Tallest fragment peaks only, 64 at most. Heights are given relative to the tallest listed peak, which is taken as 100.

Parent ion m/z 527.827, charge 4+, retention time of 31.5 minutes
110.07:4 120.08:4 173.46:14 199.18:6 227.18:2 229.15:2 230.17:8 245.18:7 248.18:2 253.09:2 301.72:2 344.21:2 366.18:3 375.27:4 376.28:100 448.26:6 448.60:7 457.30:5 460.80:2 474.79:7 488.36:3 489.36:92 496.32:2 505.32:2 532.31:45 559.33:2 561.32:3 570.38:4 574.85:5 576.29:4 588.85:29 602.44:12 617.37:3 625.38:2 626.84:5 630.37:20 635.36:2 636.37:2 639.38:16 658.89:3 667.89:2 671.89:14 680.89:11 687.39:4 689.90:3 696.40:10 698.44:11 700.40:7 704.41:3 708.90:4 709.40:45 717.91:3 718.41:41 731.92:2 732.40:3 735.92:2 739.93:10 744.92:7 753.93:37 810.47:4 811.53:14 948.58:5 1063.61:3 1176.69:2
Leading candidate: (tmt)-NILQLHDLTTGALLK(tmt) [0.99]
Mods: a TMT 6/10/11-plex tag on the N-terminus and a TMT 6/10/11-plex tag on K15
Elemental formula: C90[13C]8H168N22[15N]2O26
Share of listed intensity explained: 80%
Protein match: Prolyl endopeptidase (PREP, P48147)
Taxon: Homo sapiens
Stretches of unproven order: none
Identified fragments: immonium H 110.07, int IL-CO 199.18, int IL 227.18, whole tag 230.17, y2^2 245.18, int HD 253.09, y3^2 301.72, b1 344.21, int LHD 366.18, y1 376.28, b2 457.30, b6^2 474.79, y2 489.36, b7^2 532.31, b3 570.38, b8^2 588.85, y3 602.44, b9-H2O^2 630.37, b9^2 639.38, b10-H2O^2 680.89, b10^2 689.90, b4 698.44, b11-H2O^2 709.40, b11^2 718.41, b12-H2O^2 744.92, b12^2 753.93, b13^2 810.47, b5 811.53, b6 948.58, b7 1063.61, b8 1176.69

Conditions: Organism: Homo sapiens. Sample conditions: material: sperm from semen; clinical group: normal. Enzyme used for proteolysis: trypsin. Acquisition: HCD on Orbitrap Fusion.